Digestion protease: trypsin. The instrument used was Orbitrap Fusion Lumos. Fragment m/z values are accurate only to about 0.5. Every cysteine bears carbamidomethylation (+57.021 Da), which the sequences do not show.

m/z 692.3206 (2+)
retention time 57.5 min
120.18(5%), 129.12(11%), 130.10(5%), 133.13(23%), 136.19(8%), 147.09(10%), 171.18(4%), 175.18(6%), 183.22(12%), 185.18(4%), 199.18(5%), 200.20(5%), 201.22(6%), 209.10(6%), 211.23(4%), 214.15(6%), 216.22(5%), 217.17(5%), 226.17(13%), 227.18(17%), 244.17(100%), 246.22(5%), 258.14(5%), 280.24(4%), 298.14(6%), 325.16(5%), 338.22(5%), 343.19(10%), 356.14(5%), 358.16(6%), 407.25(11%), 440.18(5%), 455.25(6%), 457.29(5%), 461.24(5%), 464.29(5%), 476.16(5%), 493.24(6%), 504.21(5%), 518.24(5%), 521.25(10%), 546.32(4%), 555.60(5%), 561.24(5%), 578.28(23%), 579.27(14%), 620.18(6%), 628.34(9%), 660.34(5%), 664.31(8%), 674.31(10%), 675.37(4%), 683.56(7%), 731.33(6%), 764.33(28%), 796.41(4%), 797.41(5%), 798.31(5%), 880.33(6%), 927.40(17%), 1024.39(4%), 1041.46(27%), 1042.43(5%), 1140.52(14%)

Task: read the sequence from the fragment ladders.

Converting the precursor at m/z 692.3206 (2+) to neutral mass gives 1382.627 Da.

For the y series, read from the C-terminus and start from water plus a proton (19.018):
y1 147.09: +128.07 = K/Q
y2 244.17: +97.08 = P
y3 407.25: +163.08 = Y
y4 521.25: +114.00 = N
y5 578.28: +57.03 = G
y6 764.33: +186.05 = W
y7 927.40: +163.07 = Y
y8 1041.46: +114.06 = N
y9 1140.52: +99.06 = V
From the last y ion to the whole peptide (MH+): 243.11 = perhaps D + K/Q, or E + N, or G + W, or R + S (order unknown)

The b series goes from the N-terminus, and its starting value is a proton (1.007):
b? 343.19: +342.18 = perhaps R + W (order unknown)
b? 457.29: +114.10 = N
b? 620.18: +162.89 = Y

The steps fix [243.11 Da]VNYWGNYP(K/Q), where a mass stands for residues that they leave open.

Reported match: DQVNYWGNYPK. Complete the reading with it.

243.11: DQ, 243.086 by calculation
The whole peptide comes to 1382.626 Da, against 1382.627 measured.

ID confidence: 99%
Peak identities: y2 244.17 | y6 764.33 | y8 1041.46 | y5 578.28 | y2-NH3 or b2-NH3 227.18 | y7 927.40 | y9 1140.52 | y2-H2O 226.17 | y1-H2O 129.12 | y3 407.25 | y4 521.25 | b3 343.19 | y1 147.09 | Y immonium 136.19 | b5 620.18 | a2 216.22 | b3-H2O 325.16 | b4-NH3 440.18 | b4 457.29 | y4-NH3 504.21 | y7^2+ 464.29 | y8 M+1 1042.43 | y5-NH3 561.24 | y8-NH3 1024.39